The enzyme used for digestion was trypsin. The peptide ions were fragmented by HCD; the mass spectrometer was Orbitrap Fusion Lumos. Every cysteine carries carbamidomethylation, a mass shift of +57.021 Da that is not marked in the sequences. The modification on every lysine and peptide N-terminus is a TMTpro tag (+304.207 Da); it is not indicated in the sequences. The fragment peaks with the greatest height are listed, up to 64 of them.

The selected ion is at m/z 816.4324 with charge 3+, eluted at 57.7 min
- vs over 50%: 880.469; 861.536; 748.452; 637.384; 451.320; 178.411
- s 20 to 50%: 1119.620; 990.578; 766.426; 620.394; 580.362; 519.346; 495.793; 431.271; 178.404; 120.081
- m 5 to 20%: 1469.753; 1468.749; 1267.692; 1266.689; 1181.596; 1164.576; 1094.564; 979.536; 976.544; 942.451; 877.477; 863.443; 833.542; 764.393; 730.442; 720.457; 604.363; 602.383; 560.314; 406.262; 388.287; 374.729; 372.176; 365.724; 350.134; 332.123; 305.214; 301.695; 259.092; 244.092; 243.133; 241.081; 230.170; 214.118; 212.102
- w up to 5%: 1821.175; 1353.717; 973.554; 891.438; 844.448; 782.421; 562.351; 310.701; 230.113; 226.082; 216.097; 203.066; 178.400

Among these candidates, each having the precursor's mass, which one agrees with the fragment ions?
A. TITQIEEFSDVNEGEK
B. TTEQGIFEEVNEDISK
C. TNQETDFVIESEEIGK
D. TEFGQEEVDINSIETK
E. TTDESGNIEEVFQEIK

A (TITQIEEFSDVNEGEK). Matched fragment ions of the b and y series: 18 for A, 2 for B, 2 for C, 2 for D and 2 for E.

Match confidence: almost certain
Annotated peaks: 120.08 is immonium F, 203.07 is int SD, 212.10 is int TQ-H2O, 214.12 is int VN, 216.10 is int NE-CO, 226.08 is int NE-H2O, 230.11 is int TQ, 241.08 is int EE-H2O, 243.13 is int IE, 244.09 is int NE, 259.09 is int EE, 305.21 is whole tag, 332.12 is int FSD-H2O, 350.13 is int FSD, 372.18 is int IEE, 406.26 is b(1)+, 451.32 is y(1)+, 519.35 is b(2)+, 562.35 is y(2)-H2O+, 580.36 is y(2)+, 602.38 is b(3)-H2O+, 620.39 is b(3)+, 637.38 is y(3)+, 720.46 is a(4)+, 730.44 is b(4)-H2O+, 748.45 is b(4)+, 766.43 is y(4)+, 833.54 is a(5)+, 861.54 is b(5)+, 863.44 is y(5)-NH3+, 880.47 is y(5)+, 973.55 is b(6)-NH3+, 979.54 is y(6)+, 990.58 is b(6)+, 1094.56 is y(7)+, 1119.62 is b(7)+, 1164.58 is y(8)-NH3+, 1181.60 is y(8)+, 1266.69 is b(8)+, 1267.69 is b(8)+ M+1, 1353.72 is b(9)+, 1468.75 is b(10)+, 1469.75 is b(10)+ M+1